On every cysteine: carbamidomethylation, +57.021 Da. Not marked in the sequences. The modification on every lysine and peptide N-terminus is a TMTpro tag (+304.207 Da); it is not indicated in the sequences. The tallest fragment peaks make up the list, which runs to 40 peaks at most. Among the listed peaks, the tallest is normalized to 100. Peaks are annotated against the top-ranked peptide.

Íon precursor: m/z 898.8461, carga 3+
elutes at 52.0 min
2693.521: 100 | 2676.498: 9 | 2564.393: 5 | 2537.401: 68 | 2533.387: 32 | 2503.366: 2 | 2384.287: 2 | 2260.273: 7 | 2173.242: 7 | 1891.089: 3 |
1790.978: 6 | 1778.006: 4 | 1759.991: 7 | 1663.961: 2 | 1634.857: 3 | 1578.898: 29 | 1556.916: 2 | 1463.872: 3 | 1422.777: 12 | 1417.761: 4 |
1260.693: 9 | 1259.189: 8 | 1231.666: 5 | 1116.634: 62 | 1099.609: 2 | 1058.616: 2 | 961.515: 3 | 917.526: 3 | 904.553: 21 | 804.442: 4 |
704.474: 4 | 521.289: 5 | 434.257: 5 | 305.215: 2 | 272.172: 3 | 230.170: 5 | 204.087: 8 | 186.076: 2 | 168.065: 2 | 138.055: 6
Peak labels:
- 272.17: y2+
- 704.47: y3+
- 904.55: y5+
- 1116.63: y7+
- 1231.67: y8+
- 1663.96: y9+
- 1778.01: y10+
- 1891.09: y11+
- 434.26: b1+
- 521.29: b2+
- 804.44: b5+
- 917.53: b6+
- 1463.87: b8+
- 1578.90: b9+
- 1790.98: b11+
- 1099.61: y7-NH3+
- 1759.99: y10-H2O+
- 2503.37: b15-NH3+
- 305.22: cleaved tag
Peptide call: ESPSVLNKDPDAEKPR (very high)
PTMs: only the fixed ones
Theoretical neutral mass: 2693.5170 Da
Protein match: Potassium/sodium hyperpolarization-activated cyclic nucleotide-gated channel 1 (Hcn1, Q9JKB0)
Location: 882-897
Organism: Rattus norvegicus
Precursor neutral mass: 2693.516 Da
Order not shown by the fragments: P3-V5, P10-D11, A12-E13, P15-R16

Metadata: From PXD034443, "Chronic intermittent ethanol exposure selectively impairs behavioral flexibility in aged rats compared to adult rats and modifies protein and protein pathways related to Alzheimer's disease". Sample organism: Rattus norvegicus. The sample: material: hippocampus; time: young adult (8 weeks old at start); tmt mix: ethanol gavage and water gavage rats; fraction: 1. The digesting enzyme was trypsin. Tandem mass spectra were obtained on Q Exactive HF.